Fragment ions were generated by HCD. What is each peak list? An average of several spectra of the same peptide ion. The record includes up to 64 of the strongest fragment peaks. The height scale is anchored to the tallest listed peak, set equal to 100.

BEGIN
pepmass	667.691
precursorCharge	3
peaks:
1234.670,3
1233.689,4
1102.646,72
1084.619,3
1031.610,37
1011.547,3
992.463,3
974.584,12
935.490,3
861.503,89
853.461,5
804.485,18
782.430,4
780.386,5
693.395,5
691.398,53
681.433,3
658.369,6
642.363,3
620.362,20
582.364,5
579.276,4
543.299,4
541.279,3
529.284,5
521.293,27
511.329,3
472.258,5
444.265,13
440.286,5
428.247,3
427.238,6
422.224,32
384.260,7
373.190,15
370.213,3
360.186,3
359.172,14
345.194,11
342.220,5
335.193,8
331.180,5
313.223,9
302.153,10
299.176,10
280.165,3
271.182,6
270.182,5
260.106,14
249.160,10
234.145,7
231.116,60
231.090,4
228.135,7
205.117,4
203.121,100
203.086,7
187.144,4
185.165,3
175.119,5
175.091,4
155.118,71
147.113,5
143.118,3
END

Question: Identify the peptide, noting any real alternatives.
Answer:
  DELPK[+86.0004]VMAGLGIAVVSTSK - very high, 99%

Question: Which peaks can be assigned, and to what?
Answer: 147.113 (y1), 175.091 (MA-28 internal), 203.086 (MA internal), 203.121 (VM-28 internal), 228.135 (GLG internal), 231.116 (VM internal), 234.145 (y2), 260.106 (MAG internal), 270.182 (AVV internal), 299.176 (AGLG internal), 302.153 (VMA internal), 335.193 (y3), 359.172 (VMAG internal), 373.190 (MAGL internal), 422.224 (y4), 521.293 (y5), 620.362 (y6), 658.369 (y14-17^2), 691.398 (y7), 804.485 (y8), 861.503 (y9), 974.584 (y10), 1031.610 (y11), 1102.646 (y12), 1233.689 (y13)